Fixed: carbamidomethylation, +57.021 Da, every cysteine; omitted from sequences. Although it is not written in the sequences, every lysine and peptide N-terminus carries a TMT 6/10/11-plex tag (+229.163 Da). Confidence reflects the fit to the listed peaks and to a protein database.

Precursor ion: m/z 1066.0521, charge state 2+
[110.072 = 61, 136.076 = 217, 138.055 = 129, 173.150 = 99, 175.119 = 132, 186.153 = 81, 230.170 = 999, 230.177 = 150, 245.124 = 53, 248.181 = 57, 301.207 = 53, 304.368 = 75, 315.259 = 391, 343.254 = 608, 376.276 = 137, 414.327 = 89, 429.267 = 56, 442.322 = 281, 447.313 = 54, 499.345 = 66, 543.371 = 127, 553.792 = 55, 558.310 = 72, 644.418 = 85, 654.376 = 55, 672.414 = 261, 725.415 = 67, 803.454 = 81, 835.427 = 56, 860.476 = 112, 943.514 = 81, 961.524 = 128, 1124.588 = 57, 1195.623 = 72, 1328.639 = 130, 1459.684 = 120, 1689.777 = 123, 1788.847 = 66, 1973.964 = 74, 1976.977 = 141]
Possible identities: {"LVTEMGTYATQSALSSSR": "99%"}
Molecular formula: C87[13C]4H152N23[15N]O32S
Share of listed intensity explained: 74%
Bond coverage: 11 of 17
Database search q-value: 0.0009
From protein: Coatomer subunit beta (COPB1, P53618)
Location: 514-531
Measured neutral mass: 2130.090 Da
Order not fixed by the main ion series: Q11-S17
Annotated peaks:
immonium Y: 136.076
y1: 175.119
whole tag: 230.170
y2-NH3: 245.124
a1: 315.259
b1: 343.254
a2: 414.327
b2: 442.322
b3: 543.371
a4: 644.418
b4: 672.414
b5: 803.454
y8: 835.427
b6: 860.476
b7-H2O: 943.514
b7: 961.524
b8: 1124.588
b9: 1195.623
y13: 1328.639
y14: 1459.684
y16: 1689.777
y17: 1788.847

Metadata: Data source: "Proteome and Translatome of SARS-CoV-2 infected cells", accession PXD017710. Species: Homo sapiens. Sample details: run type: fraction series; material: cells; fraction: 5. Enzyme used for proteolysis: trypsin. Acquisition details: instrument Q Exactive HF, fragmentation HCD.